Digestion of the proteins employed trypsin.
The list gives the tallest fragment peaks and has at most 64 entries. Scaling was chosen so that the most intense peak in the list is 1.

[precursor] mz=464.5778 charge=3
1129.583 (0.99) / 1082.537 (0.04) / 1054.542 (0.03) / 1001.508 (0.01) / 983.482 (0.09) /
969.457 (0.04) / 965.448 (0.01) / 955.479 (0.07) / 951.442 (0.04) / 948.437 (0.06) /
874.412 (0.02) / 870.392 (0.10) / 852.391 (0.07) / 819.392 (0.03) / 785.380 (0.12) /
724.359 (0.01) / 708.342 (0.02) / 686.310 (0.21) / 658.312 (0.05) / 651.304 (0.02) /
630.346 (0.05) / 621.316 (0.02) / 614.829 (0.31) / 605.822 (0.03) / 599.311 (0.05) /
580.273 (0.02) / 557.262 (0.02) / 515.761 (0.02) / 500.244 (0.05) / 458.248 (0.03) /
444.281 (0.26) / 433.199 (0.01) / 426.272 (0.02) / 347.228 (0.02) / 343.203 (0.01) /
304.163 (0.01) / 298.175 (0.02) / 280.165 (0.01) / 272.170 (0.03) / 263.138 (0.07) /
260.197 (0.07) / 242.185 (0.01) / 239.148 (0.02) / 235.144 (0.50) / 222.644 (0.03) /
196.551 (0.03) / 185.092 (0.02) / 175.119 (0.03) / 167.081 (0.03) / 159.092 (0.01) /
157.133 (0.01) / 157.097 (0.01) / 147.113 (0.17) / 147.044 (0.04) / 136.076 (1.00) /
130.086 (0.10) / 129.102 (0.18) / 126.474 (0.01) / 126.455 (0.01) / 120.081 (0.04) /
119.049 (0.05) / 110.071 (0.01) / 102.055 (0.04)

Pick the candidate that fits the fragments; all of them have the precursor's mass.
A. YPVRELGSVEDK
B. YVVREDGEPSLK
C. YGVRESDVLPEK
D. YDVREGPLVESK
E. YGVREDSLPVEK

Final answer: B, YVVREDGEPSLK.

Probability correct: 99%
Assignments:
| m/z | ion |
|---|---|
| 102.055 | immonium E |
| 129.102 | y1-H2O |
| 130.086 | y1-NH3 |
| 136.076 | immonium Y |
| 147.113 | y1 |
| 157.097 | internal PS-CO |
| 167.081 | internal PS-H2O |
| 185.092 | internal PS |
| 222.644 | y4^2 |
| 235.144 | a2 |
| 242.185 | y2-H2O |
| 260.197 | y2 |
| 263.138 | b2 |
| 280.165 | internal PSL-H2O |
| 298.175 | internal PSL |
| 347.228 | y3 |
| 426.272 | y4-H2O |
| 444.281 | y4 |
| 500.244 | internal VRED |
| 515.761 | y9^2 |
| 605.822 | y11-H2O^2 |
| 614.829 | y11^2 |
| 630.346 | y6 |
| 819.392 | b7 |
| 874.412 | y8 |
| 948.437 | b8 |
| 1129.583 | y10 |